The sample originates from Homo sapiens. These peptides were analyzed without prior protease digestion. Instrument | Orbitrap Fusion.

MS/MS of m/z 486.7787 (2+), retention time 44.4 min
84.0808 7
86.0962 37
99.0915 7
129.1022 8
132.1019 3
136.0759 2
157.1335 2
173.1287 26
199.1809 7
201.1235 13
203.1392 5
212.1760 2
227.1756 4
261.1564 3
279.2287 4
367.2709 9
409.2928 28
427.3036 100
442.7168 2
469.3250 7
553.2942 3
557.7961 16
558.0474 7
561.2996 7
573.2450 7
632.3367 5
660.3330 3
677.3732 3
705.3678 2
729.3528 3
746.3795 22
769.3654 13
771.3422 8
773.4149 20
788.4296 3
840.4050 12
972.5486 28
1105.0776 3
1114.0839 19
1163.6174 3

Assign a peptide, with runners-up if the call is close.
LLNAGESRL
Assignment confidence: confident

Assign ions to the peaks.
132.1019 [y1], 561.2996 [y5], 632.3367 [y6], 746.3795 [y7], 227.1756 [b2], 729.3528 [y7-NH3], 199.1809 [a2], 972.5486 [precursor], 86.0962 [Imm-L/I]

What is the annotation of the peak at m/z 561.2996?
That peak, m/z 561.2996, is y5: the last 5 residues (GESRL), charge 1+.

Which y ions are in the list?
y1, y5, y6 and y7.

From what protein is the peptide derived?
Serine/threonine-protein kinase ATR (ATR, Q13535), residues 1944 to 1952.

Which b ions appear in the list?
b2.